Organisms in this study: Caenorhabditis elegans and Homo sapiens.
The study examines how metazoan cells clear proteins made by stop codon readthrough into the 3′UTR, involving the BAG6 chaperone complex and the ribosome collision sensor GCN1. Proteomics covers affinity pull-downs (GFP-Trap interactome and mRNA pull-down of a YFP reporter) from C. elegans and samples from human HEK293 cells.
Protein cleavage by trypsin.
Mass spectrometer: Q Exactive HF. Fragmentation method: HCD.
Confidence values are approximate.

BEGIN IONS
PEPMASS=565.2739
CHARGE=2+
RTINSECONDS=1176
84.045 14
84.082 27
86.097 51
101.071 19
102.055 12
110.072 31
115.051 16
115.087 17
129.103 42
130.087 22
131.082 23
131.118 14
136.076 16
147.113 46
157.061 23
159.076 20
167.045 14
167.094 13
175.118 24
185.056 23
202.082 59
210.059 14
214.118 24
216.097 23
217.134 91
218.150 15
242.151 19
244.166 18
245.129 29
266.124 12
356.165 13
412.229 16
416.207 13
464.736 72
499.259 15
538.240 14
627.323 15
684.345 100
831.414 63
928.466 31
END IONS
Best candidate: SNPFGGASH(+57.02)AK, 90%
Modifications: carbamidomethylation on H9
Precursor mass error: +1.8 ppm
Intensity explained: 72%
Taxon: Caenorhabditis elegans
Precursor neutral mass: 1128.533 Da
Peaks accounted for: Imm-K-NH3 (84.082), Imm-H (110.072), int. GG (115.051), y1-H2O+ (129.103), y1-NH3+ (130.087), int. AS-CO (131.082), y1+ (147.113), int. AS (159.076), b2-NH3+ (185.056), b2+ (202.082), int. GAS (216.097), int. PF-CO (217.134), y2+ (218.150), int. PF (245.129), int. H(+57.02)A (266.124), y3+ (412.229), y8++ (416.207), y9++ (464.736), y4+ (499.259), y6+ (627.323), y7+ (684.345), y8+ (831.414), y9+ (928.466)